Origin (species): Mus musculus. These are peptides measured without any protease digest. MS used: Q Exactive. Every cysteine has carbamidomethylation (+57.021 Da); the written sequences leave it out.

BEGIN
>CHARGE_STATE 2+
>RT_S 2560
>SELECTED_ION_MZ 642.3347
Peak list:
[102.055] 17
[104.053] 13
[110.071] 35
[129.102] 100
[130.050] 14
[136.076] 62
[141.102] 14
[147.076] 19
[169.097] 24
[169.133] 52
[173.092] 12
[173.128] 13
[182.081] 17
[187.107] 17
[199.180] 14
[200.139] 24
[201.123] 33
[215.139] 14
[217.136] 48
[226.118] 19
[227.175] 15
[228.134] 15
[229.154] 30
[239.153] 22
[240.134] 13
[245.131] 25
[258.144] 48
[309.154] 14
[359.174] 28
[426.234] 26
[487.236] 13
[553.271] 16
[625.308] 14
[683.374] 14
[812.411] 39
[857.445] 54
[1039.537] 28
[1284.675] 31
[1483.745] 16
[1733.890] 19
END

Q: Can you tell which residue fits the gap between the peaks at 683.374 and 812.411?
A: The two peaks differ by 129.037; this matches glutamate (E), residue mass 129.043.

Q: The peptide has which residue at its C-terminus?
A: That is alanine (A).

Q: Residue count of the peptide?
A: 12 amino acid residues.

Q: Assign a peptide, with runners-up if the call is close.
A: LMNLEEKPAPAA
Conf.: 99%

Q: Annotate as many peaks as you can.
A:
258.144,y3
426.234,y5
683.374,y7
812.411,y8
1039.537,y10
245.131,b2
359.174,b3
240.134,y3-18
217.136,a2
102.055,Imm-E
104.053,Imm-M

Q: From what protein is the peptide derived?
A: Apolipoprotein A-II (Apoa2, P09813), residues 90 to 101.

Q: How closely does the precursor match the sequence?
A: With a calculated m/z of 642.3368, the error comes to -3.3 ppm.

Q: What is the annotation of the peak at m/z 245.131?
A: m/z 245.131, ion b2, the first 2 residues (LM), charge 1+.

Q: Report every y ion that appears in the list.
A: y3, y5, y7, y8 and y10.